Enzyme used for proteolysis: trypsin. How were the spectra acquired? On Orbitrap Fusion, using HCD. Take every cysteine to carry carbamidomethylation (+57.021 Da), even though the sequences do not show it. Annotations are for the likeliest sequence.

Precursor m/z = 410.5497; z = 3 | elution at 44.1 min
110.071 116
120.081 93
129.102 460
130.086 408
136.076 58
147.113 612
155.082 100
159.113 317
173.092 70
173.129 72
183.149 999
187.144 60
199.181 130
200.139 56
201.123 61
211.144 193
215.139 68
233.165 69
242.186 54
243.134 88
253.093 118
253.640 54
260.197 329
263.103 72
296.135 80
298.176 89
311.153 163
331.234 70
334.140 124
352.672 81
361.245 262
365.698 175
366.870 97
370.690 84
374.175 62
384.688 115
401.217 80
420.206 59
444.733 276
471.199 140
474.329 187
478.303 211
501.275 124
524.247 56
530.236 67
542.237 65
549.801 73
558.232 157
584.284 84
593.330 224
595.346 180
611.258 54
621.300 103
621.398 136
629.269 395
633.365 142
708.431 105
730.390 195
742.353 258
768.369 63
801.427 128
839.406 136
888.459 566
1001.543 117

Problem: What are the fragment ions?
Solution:
| m/z | ion |
|---|---|
| 110.071 | H immonium |
| 120.081 | F immonium |
| 129.102 | y1-H2O |
| 130.086 | y1-NH3 |
| 147.113 | y1 |
| 242.186 | y2-H2O |
| 260.197 | y2 |
| 296.135 | SAH internal |
| 298.176 | PIS internal |
| 331.234 | y3 |
| 334.140 | DFA internal |
| 365.698 | y6²⁺ |
| 366.870 | y10³⁺ |
| 401.217 | y7²⁺ |
| 444.733 | y8²⁺ |
| 471.199 | AHDF internal |
| 478.303 | y4 |
| 501.275 | y9²⁺ |
| 549.801 | y10²⁺ |
| 593.330 | y5 |
| 621.300 | PISAHD internal |
| 730.390 | y6 |
| 801.427 | y7 |
| 888.459 | y8 |
| 1001.543 | y9 |

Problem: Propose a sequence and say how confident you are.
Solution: MPISAHDFALK
Match probability: 90%
Next best: MPLSAHDFALK (5%)
The sequence fits with Ile and with Leu.